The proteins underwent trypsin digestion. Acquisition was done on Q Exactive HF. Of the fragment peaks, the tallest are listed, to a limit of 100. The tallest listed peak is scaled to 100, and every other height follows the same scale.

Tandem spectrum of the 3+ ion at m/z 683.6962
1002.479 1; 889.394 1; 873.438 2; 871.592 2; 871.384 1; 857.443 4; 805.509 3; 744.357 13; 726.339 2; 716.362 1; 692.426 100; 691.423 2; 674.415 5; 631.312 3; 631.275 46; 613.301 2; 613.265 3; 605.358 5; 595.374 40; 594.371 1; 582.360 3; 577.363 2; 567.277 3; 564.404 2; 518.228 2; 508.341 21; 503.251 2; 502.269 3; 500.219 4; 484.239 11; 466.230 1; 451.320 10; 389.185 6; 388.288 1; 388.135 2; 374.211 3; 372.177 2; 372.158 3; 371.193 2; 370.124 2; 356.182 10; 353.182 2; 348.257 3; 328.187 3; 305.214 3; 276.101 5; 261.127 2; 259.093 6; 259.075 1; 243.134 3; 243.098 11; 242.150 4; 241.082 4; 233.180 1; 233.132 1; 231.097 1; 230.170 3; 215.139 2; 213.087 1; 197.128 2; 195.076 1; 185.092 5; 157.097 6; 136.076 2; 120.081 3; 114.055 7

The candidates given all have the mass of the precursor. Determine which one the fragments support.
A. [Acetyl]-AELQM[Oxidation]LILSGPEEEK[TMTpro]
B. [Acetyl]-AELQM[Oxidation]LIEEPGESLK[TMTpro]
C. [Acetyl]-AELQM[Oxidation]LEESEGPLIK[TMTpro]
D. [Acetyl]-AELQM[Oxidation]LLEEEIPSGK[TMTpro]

D ([Acetyl]-AELQM[Oxidation]LLEEEIPSGK[TMTpro]). The b and y ions that match come to 8 for A, 9 for B, 8 for C and 12 for D.

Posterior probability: 0.99
Fragment ions:
  114.055 b1
  157.097 PS-28 internal
  185.092 PS internal
  215.139 EL-28 internal
  231.097 EE-28 internal
  233.132 M[Oxidation]L-28 internal
  241.082 EE-18 internal
  242.150 LQ internal
  243.098 b2
  243.134 EL internal
  259.093 EE internal
  261.127 M[Oxidation]L internal
  276.101 QM[Oxidation] internal
  305.214 tag ion
  328.187 a3
  353.182 ELQ-18 internal
  356.182 b3
  370.124 EEE-18 internal
  371.193 ELQ internal
  372.177 LEE internal
  374.211 M[Oxidation]LL internal
  388.135 EEE internal
  389.185 LQM[Oxidation] internal
  451.320 y1
  466.230 b4-18
  484.239 b4
  502.269 LQM[Oxidation]L internal
  503.251 M[Oxidation]LLE internal
  508.341 y2
  518.228 ELQM[Oxidation] internal
  567.277 b5-64
  577.363 y3-18
  595.374 y3
  613.265 b5-18
  631.275 b5
  674.415 y4-18
  692.426 y4
  716.362 a6
  744.357 b6
  805.509 y5
  857.443 b7